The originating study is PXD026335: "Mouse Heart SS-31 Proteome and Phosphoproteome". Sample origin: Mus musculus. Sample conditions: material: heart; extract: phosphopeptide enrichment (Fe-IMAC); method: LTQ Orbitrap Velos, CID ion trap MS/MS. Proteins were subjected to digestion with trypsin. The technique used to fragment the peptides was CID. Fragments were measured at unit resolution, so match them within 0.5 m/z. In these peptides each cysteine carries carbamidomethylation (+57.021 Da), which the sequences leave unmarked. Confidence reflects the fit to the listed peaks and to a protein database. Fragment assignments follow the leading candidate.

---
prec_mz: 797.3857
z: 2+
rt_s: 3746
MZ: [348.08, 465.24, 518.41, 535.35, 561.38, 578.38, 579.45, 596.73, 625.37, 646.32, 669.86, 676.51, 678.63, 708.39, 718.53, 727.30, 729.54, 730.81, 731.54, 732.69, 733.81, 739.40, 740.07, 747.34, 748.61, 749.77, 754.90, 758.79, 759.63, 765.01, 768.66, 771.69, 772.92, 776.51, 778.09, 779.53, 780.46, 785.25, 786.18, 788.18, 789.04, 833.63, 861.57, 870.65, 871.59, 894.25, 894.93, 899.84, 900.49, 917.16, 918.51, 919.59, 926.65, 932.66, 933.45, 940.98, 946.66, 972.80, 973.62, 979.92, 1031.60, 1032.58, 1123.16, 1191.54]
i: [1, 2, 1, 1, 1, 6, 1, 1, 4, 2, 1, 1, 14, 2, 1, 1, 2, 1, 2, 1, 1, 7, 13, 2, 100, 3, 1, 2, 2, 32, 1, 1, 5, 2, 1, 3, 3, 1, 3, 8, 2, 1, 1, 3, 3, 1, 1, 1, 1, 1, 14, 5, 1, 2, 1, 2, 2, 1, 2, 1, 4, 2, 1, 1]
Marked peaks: precursor-H3PO4^2 748.61, y10 918.51, y14^2 678.63, b6-H3PO4 578.38, y10+i 919.59, y11 1031.60, b5-H3PO4 465.24, y8-H2O 729.54, y11+i 1032.58, y8 747.34, b6-H3PO4+i 579.45
Peptide candidates:
1. AS(+79.97)PNLIGNTGANSLGK [fairly high]
Mods: phosphorylation on S2 | Elemental formula: C63H109N20O26P | Mass error: +0.6 ppm | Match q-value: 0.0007 | Observed mass: 1592.757 Da | Order not fixed by the main ion series: A1-S2, P3-L5, G7-N8, T9-K16